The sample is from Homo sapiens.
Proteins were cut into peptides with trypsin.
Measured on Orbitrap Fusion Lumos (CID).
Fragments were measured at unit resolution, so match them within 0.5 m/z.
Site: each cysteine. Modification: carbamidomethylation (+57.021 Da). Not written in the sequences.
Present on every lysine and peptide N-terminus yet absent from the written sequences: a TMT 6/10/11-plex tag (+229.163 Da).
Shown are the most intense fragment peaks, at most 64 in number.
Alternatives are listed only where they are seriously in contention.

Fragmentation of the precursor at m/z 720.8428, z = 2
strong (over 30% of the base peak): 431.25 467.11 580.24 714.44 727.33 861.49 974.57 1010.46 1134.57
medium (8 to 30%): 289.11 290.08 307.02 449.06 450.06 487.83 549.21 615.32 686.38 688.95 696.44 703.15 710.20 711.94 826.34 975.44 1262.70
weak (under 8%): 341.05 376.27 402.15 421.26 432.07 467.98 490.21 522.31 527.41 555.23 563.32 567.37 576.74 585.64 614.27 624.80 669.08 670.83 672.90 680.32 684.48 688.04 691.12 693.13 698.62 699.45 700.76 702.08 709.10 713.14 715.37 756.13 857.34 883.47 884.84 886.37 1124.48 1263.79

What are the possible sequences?
SNPSVFLCQC (99%)

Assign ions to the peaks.
y2	307.02
y3	467.11
y4	580.24
y5	727.33
y6	826.34
y8	1010.46
y9	1124.48
b2	431.25
b4	615.32
b5	714.44
b6	861.49
b7	974.57
b8	1134.57
b9	1262.70
y2-H2O	289.11
y3-H2O	449.06
y3-NH3	450.06
y5-NH3	710.20
b5-H2O	696.44
a5	686.38
precursor-H2O(2+)	711.94
b2 isotope	432.07
y3 isotope	467.98
b5 isotope	715.37
b7 isotope	975.44
b9 isotope	1263.79

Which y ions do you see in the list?
y2, y3, y4, y5, y6, y8 and y9.

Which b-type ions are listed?
b2, b4, b5, b6, b7, b8 and b9.